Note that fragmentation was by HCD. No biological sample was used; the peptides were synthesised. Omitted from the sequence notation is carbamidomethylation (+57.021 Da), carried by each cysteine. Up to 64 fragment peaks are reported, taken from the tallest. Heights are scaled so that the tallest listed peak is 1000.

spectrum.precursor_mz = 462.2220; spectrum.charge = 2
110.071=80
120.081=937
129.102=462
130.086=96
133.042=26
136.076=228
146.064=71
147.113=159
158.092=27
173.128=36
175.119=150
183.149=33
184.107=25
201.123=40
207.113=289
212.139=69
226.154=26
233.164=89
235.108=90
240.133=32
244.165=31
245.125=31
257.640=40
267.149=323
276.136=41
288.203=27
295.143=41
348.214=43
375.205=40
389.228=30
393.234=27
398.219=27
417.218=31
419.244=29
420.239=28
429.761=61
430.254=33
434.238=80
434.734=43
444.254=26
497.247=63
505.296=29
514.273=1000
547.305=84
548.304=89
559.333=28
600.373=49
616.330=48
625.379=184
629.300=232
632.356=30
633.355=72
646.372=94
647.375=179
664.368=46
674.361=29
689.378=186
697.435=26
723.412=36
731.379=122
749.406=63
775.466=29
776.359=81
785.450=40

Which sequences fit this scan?
FFDPNQR
Estimated confidence: 0.98
Also possible: none close

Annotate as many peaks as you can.
514.273 = y4 | 120.081 = imm F | 267.149 = a2 | 629.300 = y5 | 175.119 = y1 | 776.359 = y6 | 497.247 = y4-NH3 | 295.143 = b2 | 257.640 = y4 2+ | 417.218 = y3 | 158.092 = y1-NH3

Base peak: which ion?
The ion y4 gives the peak at m/z 514.273; it corresponds to the last 4 residues (PNQR), charge 1+.

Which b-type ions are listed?
b2.

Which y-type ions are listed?
y1, y3, y4, y5 and y6.

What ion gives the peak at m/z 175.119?
The m/z 175.119 peak is y1, meaning the last residue (R), charge 1+.